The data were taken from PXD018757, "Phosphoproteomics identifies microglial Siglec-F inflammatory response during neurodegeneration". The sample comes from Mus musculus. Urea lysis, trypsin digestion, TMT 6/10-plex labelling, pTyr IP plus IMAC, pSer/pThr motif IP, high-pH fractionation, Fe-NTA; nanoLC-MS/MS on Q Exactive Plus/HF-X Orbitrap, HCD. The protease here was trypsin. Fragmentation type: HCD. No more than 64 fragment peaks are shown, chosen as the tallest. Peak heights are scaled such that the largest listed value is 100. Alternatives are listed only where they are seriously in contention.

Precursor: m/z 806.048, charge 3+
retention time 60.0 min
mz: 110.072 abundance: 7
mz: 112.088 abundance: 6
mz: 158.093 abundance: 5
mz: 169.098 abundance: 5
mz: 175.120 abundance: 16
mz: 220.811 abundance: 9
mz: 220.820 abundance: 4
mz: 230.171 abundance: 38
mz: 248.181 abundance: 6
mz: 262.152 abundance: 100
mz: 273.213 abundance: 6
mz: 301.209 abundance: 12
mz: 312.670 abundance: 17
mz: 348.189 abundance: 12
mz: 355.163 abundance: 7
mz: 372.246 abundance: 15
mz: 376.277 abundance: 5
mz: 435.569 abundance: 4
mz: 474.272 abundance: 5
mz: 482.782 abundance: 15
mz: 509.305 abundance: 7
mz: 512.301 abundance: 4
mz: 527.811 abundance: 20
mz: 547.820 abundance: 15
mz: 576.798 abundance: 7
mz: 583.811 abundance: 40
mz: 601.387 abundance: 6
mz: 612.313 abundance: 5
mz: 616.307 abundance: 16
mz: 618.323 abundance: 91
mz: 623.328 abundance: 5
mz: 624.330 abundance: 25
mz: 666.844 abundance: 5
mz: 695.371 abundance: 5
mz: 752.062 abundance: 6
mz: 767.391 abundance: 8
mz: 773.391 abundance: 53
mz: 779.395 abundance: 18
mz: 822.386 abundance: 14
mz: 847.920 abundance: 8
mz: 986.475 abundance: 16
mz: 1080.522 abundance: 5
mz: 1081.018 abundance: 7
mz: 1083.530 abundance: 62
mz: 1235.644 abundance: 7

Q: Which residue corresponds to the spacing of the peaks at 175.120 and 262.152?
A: The interval measures 87.032 and matches serine (S), residue mass 87.032.

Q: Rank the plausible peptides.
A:
  (tmt)-AAHDALRSDS(ph)PPLC(cam)PAADSR	confident, 99%

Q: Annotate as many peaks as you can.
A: 262.152 (y2); 618.323 (b10-H3PO4^2); 1083.530 (y10); 773.391 (prec-H3PO4^3); 583.811 (b9^2); 230.171 (intact tag); 624.330 (b4); 312.670 (b4^2); 175.120 (y1); 616.307 (y6); 986.475 (y9); 372.246 (b2); 482.782 (b7^2); 301.209 (b1); 348.189 (b5^2); 847.920 (y16-H3PO4^2); 1235.644 (b10-H3PO4); 355.163 (int. PAAD); 110.072 (Imm-H); 509.305 (b3); 273.213 (a1); 112.088 (Imm-R-NH3); 666.844 (b11-H3PO4^2); 474.272 (b7-NH3^2); 695.371 (b5); 158.093 (y1-NH3); 169.098 (int. PA)